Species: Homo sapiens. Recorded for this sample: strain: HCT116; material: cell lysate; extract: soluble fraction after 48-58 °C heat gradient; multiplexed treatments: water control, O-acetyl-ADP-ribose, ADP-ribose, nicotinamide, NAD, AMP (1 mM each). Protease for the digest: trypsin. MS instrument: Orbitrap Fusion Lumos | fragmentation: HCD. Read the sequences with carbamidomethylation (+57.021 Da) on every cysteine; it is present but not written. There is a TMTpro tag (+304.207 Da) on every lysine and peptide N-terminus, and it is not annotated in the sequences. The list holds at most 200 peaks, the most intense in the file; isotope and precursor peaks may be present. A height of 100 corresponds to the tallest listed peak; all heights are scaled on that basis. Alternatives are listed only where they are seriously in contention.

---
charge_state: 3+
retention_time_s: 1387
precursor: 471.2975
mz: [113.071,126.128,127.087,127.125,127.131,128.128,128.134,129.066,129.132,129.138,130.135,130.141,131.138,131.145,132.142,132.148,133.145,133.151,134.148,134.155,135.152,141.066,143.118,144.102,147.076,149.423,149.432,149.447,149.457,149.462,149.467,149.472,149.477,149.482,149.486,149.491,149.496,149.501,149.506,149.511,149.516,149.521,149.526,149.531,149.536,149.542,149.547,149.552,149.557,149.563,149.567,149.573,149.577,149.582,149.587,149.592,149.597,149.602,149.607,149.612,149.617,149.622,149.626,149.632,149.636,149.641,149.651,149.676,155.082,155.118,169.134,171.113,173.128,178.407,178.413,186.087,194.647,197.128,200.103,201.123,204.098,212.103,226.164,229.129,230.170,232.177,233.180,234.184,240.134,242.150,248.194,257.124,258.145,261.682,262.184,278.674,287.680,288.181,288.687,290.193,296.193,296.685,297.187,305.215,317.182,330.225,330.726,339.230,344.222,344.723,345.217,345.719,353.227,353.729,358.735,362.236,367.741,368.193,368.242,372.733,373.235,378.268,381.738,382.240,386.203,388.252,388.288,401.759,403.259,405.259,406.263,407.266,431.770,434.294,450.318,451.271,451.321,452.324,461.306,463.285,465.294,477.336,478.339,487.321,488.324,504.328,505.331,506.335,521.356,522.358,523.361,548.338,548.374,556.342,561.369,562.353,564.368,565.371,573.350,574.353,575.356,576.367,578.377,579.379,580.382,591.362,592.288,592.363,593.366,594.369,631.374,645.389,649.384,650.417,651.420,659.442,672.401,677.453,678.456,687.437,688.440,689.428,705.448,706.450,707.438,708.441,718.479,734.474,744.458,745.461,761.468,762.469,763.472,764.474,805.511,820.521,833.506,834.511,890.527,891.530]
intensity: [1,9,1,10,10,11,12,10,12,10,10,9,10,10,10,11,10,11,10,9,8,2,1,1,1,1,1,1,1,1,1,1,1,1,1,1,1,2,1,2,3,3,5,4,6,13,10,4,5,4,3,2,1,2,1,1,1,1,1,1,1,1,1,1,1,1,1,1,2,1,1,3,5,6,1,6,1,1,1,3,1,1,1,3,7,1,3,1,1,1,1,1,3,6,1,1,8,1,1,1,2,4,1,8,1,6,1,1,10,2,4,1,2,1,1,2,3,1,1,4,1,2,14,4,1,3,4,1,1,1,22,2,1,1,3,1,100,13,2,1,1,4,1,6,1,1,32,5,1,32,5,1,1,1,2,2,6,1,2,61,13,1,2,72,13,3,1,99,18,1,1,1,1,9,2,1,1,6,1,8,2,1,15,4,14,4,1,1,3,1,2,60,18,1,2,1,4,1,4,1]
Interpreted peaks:
y1: 451.321
y1 2+: 226.164
y2: 522.358
y2 2+: 261.682
y3: 579.379
y3 2+: 290.193
y4: 650.417
y5: 707.438
y6: 820.521
b1: 406.263
b2: 505.331
b3: 592.363
b4: 705.448
b5: 762.469
b6: 833.506
b7: 890.527
y1-NH3: 434.294
y3-H2O: 561.369
y3-NH3: 562.353
b2-H2O: 487.321
b3-H2O: 574.353
b4-H2O: 687.437
b5-H2O: 744.458
a1: 378.268
a2: 477.336
a3: 564.368
a4: 677.453
a5: 734.474
a6: 805.511
prec-H2O 3+: 465.294
internal-GA: 129.066
internal-LG-CO: 143.118
internal-LG: 171.113
internal-SL-CO: 173.128
internal-GAG: 186.087
internal-AGA: 200.103
internal-SL: 201.123
internal-SLG-H2O: 240.134
internal-LGA: 242.150
internal-GAGA: 257.124
internal-SLG: 258.145
tag ion: 305.215
reporter: 126.128
reporter: 127.125
reporter: 127.131
reporter: 128.128
reporter: 128.134
reporter: 129.132
reporter: 129.138
reporter: 130.135
reporter: 130.141
reporter: 131.138
reporter: 131.145
reporter: 132.142
reporter: 132.148
reporter: 133.145
reporter: 133.151
reporter: 134.148
reporter: 134.155
reporter: 135.152
y2 2+ 13C: 262.184
b1 13C: 407.266
y1 13C: 452.324
a2 13C: 478.339
b2-H2O 13C: 488.324
b2 13C: 506.335
y2 13C: 523.361
a3 13C: 565.371
b3-H2O 13C: 575.356
y3 13C: 580.382
b3 13C: 593.366
b3 13C2: 594.369
y4 13C: 651.420
a4 13C: 678.456
b4-H2O 13C: 688.440
b4 13C: 706.450
y5 13C: 708.441
b5-H2O 13C: 745.461
b5 13C: 763.472
b5 13C2: 764.474
b6 13C: 834.511
b7 13C: 891.530
Peptide matches: {"TVSLGAGAK": 0.99}
Chemical formula: C50[13C]14H112N12[15N]4O18
Theoretical neutral mass: 1410.8692 Da
Backbone bonds with an ion: 8 of 8
Source protein: Nucleophosmin (NPM1, P06748)
Protein positions: 46-54
Taxon: Homo sapiens
Precursor neutral mass: 1410.871 Da